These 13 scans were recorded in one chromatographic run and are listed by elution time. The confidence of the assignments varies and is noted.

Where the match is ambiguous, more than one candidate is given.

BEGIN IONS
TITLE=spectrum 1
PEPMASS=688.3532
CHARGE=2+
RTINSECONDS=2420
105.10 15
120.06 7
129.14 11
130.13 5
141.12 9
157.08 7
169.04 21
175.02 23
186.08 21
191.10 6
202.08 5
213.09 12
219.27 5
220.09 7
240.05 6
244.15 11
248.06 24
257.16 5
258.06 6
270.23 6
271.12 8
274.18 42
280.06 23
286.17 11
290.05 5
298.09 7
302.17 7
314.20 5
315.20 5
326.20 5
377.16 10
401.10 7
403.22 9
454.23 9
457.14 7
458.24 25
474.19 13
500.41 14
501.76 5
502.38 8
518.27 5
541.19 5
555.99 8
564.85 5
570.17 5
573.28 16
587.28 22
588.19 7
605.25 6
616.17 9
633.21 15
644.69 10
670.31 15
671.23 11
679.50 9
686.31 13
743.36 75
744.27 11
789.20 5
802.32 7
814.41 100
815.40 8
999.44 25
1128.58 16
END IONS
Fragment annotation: y1-H2O = 157.08; y1 = 175.02; a2 = 220.09; b2 = 248.06; y2-NH3 = 257.16; y2 = 274.18; b3 = 377.16; y3 = 403.22; y4-NH3 = 457.14; y4 = 474.19; y9^2 = 500.41; y10^2 = 564.85; y5-NH3 = 570.17; y5 = 587.28; y5 M+1 = 588.19; a5 = 605.25; b5-NH3 = 616.17; b5 = 633.21; y11^2 = 644.69; precursor-H2O^2 = 679.50; y6 = 686.31; y7 = 743.36; y7 M+1 = 744.27; b7 = 789.20; y8 = 814.41; y8 M+1 = 815.40; y9 = 999.44; y10 = 1128.58
Peptide candidates: {"SC[+57.0215]EK[+57.0215]AGVLAEVR": "90%"}
Observed mass: 1374.692 Da
Stretches of unproven order: none

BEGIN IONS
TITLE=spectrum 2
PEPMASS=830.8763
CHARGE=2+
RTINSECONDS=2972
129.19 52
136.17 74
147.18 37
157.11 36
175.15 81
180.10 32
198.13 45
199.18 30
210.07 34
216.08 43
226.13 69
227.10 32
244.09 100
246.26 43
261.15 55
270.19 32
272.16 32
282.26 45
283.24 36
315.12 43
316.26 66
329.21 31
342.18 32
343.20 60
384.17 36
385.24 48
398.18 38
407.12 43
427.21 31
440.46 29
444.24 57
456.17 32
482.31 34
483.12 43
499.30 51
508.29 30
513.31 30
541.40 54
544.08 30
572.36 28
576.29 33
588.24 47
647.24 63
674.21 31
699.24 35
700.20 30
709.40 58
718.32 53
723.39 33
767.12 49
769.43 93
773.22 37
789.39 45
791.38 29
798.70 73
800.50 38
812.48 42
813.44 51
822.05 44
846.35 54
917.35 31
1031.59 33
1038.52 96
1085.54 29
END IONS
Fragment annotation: immonium Y = 136.17; y1-H2O = 157.11; y1 = 175.15; a2 = 216.08; b2 = 244.09; y2 = 272.16; y3 = 343.20; y7^2 = 385.24; b3 = 407.12; b4 = 508.29; y13^2 = 709.40; y7 = 769.43; precursor-H2O^2 = 822.05; y10 = 1038.52
Peptide candidates: {"NEYTDPTAPAE[+14.0157]DAPR": "75%", "NEYTDPTAPAED[+14.0157]APR": "10%", "other": "15%"}
Observed mass: 1659.738 Da

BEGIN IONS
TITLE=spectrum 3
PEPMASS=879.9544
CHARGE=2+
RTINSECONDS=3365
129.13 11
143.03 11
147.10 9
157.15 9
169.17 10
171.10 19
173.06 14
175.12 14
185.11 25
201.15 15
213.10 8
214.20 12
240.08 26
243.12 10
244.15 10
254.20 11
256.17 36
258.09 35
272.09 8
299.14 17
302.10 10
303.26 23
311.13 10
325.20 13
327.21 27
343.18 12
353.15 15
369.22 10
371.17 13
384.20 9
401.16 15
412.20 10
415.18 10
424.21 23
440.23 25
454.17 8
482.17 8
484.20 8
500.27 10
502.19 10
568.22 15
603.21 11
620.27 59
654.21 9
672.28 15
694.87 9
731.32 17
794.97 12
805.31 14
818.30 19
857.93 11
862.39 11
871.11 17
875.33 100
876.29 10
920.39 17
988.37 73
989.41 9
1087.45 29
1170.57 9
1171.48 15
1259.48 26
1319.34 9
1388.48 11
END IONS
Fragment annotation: y1-H2O = 129.13; y1 = 147.10; a2 = 157.15; b2 = 185.11; b3 = 256.17; a4 = 299.14; b4 = 327.21; a5 = 412.20; y3 = 424.21; b5 = 440.23; y5 = 620.27; y6-NH3 = 731.32; y7 = 805.31; precursor-H2O^2 = 871.11; y8 = 920.39
Peptide candidates: {"IAAALGDNIN[+0.9840]GQPVNYK": "95%"}
Observed mass: 1757.894 Da
Stretches of unproven order: I1-A2, G6-I9, G11-Q12, P13-V14, N15-Y16

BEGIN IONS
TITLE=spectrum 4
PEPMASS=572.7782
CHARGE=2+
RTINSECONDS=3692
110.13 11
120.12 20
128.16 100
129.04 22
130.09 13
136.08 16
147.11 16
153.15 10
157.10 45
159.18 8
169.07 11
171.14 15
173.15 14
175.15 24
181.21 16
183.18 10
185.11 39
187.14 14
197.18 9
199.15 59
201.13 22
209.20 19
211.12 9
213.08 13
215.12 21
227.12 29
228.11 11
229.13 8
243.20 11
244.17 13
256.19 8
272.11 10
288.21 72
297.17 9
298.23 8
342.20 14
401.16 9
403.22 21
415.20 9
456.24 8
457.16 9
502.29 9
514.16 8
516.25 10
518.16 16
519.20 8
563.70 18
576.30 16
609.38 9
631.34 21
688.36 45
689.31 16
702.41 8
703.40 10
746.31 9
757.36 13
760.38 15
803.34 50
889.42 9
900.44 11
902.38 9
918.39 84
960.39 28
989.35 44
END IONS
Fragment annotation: a1 = 128.16; y1-H2O = 157.10; y1 = 175.15; a2 = 199.15; b2-H2O = 209.20; b2 = 227.12; y2 = 288.21; b3 = 342.20; y3 = 403.22; b4 = 457.16; b5 = 514.16; y4 = 518.16; precursor-H2O^2 = 563.70; y5 = 631.34; y6 = 688.36; y6 M+1 = 689.31; y7 = 803.34; y8-H2O = 900.44; y8 = 918.39; y9 = 989.35
Peptide candidates: {"[+42.0106]-LADDGLDDLR": "80%", "other": "20%"}
Observed mass: 1143.542 Da

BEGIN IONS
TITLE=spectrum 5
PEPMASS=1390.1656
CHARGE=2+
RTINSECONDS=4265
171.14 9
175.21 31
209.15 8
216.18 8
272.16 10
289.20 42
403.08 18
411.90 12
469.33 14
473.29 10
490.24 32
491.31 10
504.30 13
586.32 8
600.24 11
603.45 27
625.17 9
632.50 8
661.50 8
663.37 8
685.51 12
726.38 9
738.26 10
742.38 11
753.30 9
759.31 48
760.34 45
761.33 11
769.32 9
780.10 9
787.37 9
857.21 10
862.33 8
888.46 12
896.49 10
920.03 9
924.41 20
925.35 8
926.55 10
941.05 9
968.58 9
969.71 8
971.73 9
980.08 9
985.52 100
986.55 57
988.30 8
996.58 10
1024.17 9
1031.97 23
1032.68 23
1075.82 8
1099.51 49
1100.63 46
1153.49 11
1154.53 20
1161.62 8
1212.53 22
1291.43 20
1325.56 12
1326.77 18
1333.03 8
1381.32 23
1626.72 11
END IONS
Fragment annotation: y1 = 175.21; b2 = 216.18; y2-NH3 = 272.16; y2 = 289.20; y3 = 403.08; b5-H2O = 469.33; y4-NH3 = 473.29; y4 = 490.24; y4 M+1 = 491.31; y5-NH3 = 586.32; y5 = 603.45; y12^2 = 663.37; y7-NH3 = 742.38; y7 = 759.31; b8-H2O = 769.32; b8 = 787.37; y8 = 888.46; a9 = 896.49; b9 = 924.41; b9 M+1 = 925.35; y9 = 985.52; y9 M+1 = 986.55; y17^2 = 996.58; y18^2 = 1031.97; y10 = 1099.51; b11 = 1153.49; y11 = 1212.53; y12 = 1325.56; y24^2 = 1333.03
Peptide candidates: {"NTGLTNDAHNDHYLINPEGVLSNNR isolated at M+1": "98%"}
Observed mass: 2778.317 Da (M+1 peak)
Stretches of unproven order: G3-D7, N10-D11, H12-Y13, G19-V20

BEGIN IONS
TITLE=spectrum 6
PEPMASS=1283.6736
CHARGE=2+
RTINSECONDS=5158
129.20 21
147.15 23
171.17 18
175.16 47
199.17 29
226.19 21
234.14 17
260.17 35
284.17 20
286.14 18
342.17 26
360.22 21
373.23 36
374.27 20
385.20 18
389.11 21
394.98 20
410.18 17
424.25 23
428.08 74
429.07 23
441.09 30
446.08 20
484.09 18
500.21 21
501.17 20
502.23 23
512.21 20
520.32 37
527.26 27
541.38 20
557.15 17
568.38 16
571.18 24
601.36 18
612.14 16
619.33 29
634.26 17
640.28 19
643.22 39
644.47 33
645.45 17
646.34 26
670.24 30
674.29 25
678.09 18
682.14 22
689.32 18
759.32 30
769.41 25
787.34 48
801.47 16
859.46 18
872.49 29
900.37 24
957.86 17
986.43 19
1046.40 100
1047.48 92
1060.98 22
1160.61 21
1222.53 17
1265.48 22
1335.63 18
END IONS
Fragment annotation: y1 = 147.15; a2 = 171.17; b2 = 199.17; y2 = 260.17; b3 = 286.14; y3 = 373.23; b4-H2O = 428.08; b4-H2O M+1 = 429.07; b4 = 446.08; y4-H2O = 502.23; y4 = 520.32; y5-H2O = 601.36; y5 = 619.33; b6-H2O = 640.28; a7 = 759.32; b7 = 787.34; y10 = 1046.40; b11 = 1222.53; b12 = 1335.63
Peptide candidates: {"VVSC[+57.0215]PDEVAQHLAIPAGSDVFLLK isolated at M+1": "99%"}
Observed mass: 2565.333 Da (M+1 peak)
Stretches of unproven order: P5-E7, V8-H11, A13-I14, P15-D19

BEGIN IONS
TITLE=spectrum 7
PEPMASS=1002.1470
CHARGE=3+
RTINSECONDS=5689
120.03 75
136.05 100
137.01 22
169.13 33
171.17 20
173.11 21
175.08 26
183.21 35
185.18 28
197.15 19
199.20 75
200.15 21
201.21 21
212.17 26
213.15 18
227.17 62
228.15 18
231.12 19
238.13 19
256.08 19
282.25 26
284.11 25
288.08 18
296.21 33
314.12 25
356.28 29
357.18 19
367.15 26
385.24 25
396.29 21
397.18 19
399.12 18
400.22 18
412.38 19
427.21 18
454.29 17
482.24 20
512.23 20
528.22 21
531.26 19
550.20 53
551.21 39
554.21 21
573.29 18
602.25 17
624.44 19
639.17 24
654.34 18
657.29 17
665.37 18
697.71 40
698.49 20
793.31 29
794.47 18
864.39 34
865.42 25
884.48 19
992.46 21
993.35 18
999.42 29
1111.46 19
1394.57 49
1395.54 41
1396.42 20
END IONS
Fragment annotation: immonium F = 120.03; immonium Y = 136.05; y1 = 175.08; y2^2 = 183.21; a2 = 199.20; b2 = 227.17; b3 = 356.28; b4 = 427.21; b5 = 528.22; y4 = 550.20; b6 = 657.29; y5 = 665.37; y12^2 = 697.71; y6 = 793.31; y6 M+1 = 794.47; y7 = 864.39; b9 = 884.48; y8 = 992.46; b10 = 999.42; y12 = 1394.57; y12 M+1 = 1395.54
Peptide candidates: {"LIEATEGGLDYFTTVPASFQAQDGQW[+3.9949]R": "85%", "other": "15%"}
Observed mass: 3003.419 Da
Stretches of unproven order: G7-L9, Y11-V15, P16-F19, G24-Q25

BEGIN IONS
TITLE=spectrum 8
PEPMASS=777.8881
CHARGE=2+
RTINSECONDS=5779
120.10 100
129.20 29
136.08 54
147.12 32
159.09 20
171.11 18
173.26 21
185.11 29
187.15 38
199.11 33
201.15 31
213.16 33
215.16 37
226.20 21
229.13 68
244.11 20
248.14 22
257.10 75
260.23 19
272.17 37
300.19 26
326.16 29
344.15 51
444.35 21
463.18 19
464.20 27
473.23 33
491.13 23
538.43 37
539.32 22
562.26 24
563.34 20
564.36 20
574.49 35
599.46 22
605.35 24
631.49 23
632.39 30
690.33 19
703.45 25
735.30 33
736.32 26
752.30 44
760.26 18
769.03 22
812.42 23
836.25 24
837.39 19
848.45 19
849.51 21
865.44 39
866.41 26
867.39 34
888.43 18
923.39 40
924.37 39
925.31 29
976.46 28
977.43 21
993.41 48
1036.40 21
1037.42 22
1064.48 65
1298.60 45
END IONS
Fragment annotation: immonium F = 120.10; y1 = 147.12; a2 = 229.13; b2 = 257.10; y2 = 260.23; b3-H2O = 326.16; b3 = 344.15; a4 = 463.18; b4-H2O = 473.23; b4 = 491.13; b5 = 562.26; y5 = 605.35; b6 = 690.33; y6 = 752.30; precursor-H2O^2 = 769.03; y7-NH3 = 848.45; y7 = 865.44; y7 M+1 = 866.41; y8-NH3 = 976.46; y8-NH3 M+1 = 977.43; y8 = 993.41; y9 = 1064.48; y11 = 1298.60
Peptide candidates: {"[+26.0157]-TESFAQLFEESLK": "80%", "other": "20%"}
Observed mass: 1553.762 Da

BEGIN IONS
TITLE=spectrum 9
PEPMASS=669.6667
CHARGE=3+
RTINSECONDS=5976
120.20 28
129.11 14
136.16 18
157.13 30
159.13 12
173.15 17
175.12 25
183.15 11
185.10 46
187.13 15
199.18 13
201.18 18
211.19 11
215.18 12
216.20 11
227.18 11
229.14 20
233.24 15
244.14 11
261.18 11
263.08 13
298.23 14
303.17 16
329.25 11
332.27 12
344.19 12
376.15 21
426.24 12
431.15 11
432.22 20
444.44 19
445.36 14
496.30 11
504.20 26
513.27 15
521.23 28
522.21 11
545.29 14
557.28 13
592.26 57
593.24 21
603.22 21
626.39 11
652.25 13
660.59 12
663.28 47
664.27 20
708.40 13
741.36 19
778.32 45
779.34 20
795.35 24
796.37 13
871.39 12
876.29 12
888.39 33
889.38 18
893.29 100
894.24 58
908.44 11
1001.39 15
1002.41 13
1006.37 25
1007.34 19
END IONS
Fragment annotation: a2 = 157.13; y1 = 175.12; b2 = 185.10; y3^2 = 261.18; b3 = 298.23; y2 = 303.17; y5^2 = 332.27; y3-NH3 or y8^2 = 504.20; b5 = 513.27; y3 = 521.23; y3 M+1 = 522.21; y4 = 592.26; y4 M+1 = 593.24; b6 = 626.39; y5 = 663.28; y5 M+1 = 664.27; b13^2 = 708.40; b7 = 741.36; y6 = 778.32; y6 M+1 = 779.34; y7-NH3 = 876.29; b8 = 888.39; b8 M+1 = 889.38; y7 = 893.29; y7 M+1 = 894.24; y8 = 1006.37; y8 M+1 = 1007.34
Peptide candidates: {"IAISQLDM[+15.9949]LLDDAAW[+31.9898]QR": "90%"}
Observed mass: 2005.978 Da
Stretches of unproven order: I1-A2, S4-Q5

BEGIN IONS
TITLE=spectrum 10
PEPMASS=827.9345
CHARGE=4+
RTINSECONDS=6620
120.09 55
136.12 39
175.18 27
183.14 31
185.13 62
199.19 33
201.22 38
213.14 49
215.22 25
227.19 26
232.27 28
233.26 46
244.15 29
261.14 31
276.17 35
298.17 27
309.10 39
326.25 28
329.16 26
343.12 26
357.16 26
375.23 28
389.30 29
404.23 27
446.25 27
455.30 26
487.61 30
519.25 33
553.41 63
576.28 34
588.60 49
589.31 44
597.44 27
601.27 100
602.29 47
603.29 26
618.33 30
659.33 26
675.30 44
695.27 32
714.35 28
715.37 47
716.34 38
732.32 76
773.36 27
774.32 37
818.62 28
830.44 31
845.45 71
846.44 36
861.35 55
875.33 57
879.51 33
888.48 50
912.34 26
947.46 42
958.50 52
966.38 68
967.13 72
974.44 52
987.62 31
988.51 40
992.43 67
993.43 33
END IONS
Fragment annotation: immonium F = 120.09; b2 = 261.14; y2 = 276.17; y3 = 389.30; y5 = 601.27; y5 M+1 = 602.29; b6 = 695.27; y6-H2O = 714.35; y6 = 732.32; b7-H2O = 774.32; y7 = 845.45; y7 M+1 = 846.44; b8-H2O = 861.35; y8 = 958.50; y17^2 = 966.38; b9-H2O = 974.44; b9 = 992.43; b9 M+1 = 993.43
Peptide candidates: {"FIGM[+15.9949]TEPSIIAAEPPNPLVNELIIMPDIEK isolated at M+1": "60%", "FIGM[+15.9949]TEPSIIAAEPPNPLVN[+0.9840]ELIIMPDIEK": "15%", "FIGM[+15.9949]TEPSIIAAEPPN[+0.9840]PLVNELIIMPDIEK": "15%"}
Observed mass: 3307.709 Da (M+1 peak)

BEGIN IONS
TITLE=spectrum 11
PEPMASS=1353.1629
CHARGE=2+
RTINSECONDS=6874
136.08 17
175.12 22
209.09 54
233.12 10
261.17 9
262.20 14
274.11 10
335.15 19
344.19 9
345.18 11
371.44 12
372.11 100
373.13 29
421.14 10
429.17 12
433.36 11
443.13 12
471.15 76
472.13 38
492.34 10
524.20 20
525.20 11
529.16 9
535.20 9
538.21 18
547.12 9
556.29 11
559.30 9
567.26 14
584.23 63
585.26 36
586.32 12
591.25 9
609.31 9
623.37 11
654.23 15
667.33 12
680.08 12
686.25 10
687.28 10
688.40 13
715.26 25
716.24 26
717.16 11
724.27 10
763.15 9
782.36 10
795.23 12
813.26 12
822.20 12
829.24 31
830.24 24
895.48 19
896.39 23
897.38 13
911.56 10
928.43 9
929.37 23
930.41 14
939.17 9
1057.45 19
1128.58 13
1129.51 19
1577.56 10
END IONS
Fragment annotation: immonium Y = 136.08; y1 = 175.12; b2 = 209.09; a3 = 344.19; b3 = 372.11; b3 M+1 = 373.13; a4 = 443.13; b4 = 471.15; y4 = 524.20; a5 = 556.29; b5 = 584.23; b6 = 715.26; b7 = 829.24; y7 = 895.48; b8 = 928.43; y16^2 = 939.17; b9 = 1057.45; b10 = 1128.58; y13 = 1577.56
Peptide candidates: {"AHYVLMNVEAPQ[+0.9840]EVIDELETTFR": "85%", "other": "15%"}
Observed mass: 2704.311 Da
Stretches of unproven order: A1-H2, P11-D16, E17-E19, T20-F22

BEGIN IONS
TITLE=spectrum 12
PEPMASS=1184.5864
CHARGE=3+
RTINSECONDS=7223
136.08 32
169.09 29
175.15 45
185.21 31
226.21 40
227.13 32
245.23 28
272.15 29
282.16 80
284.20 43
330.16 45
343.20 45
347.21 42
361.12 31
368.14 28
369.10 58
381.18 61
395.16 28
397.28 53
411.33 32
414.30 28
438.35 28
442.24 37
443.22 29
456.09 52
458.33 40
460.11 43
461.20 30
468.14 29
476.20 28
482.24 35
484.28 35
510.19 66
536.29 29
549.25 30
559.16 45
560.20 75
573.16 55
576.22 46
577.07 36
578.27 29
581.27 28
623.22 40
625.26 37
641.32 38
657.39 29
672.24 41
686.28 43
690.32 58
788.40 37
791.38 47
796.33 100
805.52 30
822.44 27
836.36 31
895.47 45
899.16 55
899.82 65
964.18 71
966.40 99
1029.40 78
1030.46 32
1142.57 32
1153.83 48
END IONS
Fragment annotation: immonium Y = 136.08; y1 = 175.15; b3 = 330.16; y4 = 549.25; b5-H2O = 559.16; b6 = 690.32; y6 = 791.38; y15^2 = 899.82; y16^2 = 964.18; b8 = 966.40; y9 = 1142.57
Peptide candidates: {"VDDC[+57.0215]SILYYDPALVEPQETSLITHIENFIR isolated at M+1": "90%"}
Observed mass: 3550.737 Da (M+1 peak)
Stretches of unproven order: V1-D3, C4-I6, L7-Y8, Y9-V14, P16-L21, I22-H24, I25-E26, N27-I29

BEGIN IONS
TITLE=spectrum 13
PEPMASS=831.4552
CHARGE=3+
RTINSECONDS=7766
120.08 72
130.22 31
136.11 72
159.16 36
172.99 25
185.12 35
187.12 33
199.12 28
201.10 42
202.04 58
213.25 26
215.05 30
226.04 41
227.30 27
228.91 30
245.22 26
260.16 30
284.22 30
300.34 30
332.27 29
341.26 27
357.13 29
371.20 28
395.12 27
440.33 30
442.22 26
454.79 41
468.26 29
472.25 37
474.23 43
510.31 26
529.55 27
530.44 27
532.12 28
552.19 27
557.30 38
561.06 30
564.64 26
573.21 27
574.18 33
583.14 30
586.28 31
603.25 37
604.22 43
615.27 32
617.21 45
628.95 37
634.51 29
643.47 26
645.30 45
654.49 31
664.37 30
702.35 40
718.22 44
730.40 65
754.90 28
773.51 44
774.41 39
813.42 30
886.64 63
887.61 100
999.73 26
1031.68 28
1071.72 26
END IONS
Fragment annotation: no ion series assigned
Peptide candidates: none found
Observed mass: 2491.344 Da

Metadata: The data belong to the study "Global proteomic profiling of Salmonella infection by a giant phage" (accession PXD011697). Taxonomy: Salmonella phage SPN3US. Sample conditions: material: cells; medium: M9CA medium with glucose. The proteins underwent trypsin digestion. Measured on Orbitrap Fusion Lumos. Fragment tolerance: 0.5 m/z.